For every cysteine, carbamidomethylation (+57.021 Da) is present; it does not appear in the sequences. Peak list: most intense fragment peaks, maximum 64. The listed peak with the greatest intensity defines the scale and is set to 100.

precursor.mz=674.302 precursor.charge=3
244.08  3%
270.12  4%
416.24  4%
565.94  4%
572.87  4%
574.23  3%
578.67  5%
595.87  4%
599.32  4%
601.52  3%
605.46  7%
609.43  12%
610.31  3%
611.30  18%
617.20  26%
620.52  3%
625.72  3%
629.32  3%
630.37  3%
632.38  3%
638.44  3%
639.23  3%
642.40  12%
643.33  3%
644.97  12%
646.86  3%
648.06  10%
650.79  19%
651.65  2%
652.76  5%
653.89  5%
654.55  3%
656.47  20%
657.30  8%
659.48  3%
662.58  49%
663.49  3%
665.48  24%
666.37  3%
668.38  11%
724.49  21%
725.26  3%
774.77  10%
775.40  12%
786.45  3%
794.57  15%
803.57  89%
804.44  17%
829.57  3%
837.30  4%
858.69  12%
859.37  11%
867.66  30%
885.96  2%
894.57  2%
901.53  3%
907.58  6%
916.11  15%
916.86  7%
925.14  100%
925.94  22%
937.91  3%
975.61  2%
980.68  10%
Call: ATDQGTTESTEHMGQNVSK
Confidence in the match: 99%
Chemical formula: C79H129N25O35S
Theoretical neutral mass: 2019.8804 Da
Matched intensity: 52%
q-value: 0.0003
Precursor neutral mass: 2019.884 Da
Stretches of unproven order: T7-E8, T10-M13, G14-V17
Explained peaks: 270.12 (b3-H2O); 416.24 (b4); 565.94 (y10^2); 574.23 (b6); 609.43 (y11^2); 617.20 (y17^3); 632.38 (y6); 650.79 (y18^3); 668.38 (p-H2O^3); 724.49 (y13^2); 774.77 (y14^2); 794.57 (y15-H2O^2); 803.57 (y15^2); 867.66 (y16^2); 894.57 (b17^2); 916.11 (y17-H2O^2); 925.14 (y17^2); 937.91 (b18^2); 975.61 (y18^2)

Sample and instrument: MS instrument: Orbitrap Fusion ETD | fragmentation: CID. The fragment scans are low resolution (about ±0.5 m/z). Source: synthetic peptides.